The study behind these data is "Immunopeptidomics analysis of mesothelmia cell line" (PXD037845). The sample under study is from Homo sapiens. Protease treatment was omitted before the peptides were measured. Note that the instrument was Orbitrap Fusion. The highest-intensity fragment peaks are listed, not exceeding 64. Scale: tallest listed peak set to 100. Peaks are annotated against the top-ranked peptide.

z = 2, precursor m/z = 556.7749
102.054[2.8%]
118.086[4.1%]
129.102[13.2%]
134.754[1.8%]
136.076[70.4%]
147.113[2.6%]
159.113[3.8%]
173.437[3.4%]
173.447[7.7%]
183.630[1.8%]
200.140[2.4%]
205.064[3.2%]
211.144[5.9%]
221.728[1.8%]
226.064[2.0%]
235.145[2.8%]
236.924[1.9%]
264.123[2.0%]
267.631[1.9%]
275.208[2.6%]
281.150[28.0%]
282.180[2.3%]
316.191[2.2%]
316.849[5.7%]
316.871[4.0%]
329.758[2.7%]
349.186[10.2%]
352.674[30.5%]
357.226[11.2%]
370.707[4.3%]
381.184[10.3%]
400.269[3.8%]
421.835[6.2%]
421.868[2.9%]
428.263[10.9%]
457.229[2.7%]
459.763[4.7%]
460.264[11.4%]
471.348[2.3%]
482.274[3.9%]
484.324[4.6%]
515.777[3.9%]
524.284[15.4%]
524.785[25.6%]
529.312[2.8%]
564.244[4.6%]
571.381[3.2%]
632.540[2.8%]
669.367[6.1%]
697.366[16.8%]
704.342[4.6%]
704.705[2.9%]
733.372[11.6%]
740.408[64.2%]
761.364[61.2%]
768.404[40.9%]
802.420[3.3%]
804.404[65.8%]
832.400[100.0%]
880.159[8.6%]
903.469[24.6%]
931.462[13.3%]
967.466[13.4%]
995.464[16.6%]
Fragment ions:
ion	m/z
y1	118.086
y2	281.150
b3	357.226
b4	428.263
b6	704.342
b6 2+	352.674
b7	761.364
b7 2+	381.184
b8	832.400
b9	995.464
b7-CH4SO	697.366
b8-CH4SO	768.404
b9-CH4SO	931.462
a4	400.269
a7	733.372
a8	804.404
a9	967.466
internal-M(ox)G	205.064
imm(E)	102.054
imm(Y)	136.076
Best candidate: RSIAEM(ox)GAYV [99%]
Modifications: oxidation on M6
Formula: C47H77N13O16S
Theoretical neutral mass: 1111.5332 Da
Precursor mass error: +1.8 ppm
Share of listed intensity explained: 64%
Cleavages seen: 6 of 9
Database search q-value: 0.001
Source protein: Eukaryotic translation initiation factor 2 subunit 1 (EIF2S1, P05198)
Protein's organism: Homo sapiens
Neutral mass: 1111.535 Da
Order taken from the database: R1-I3, E5-M6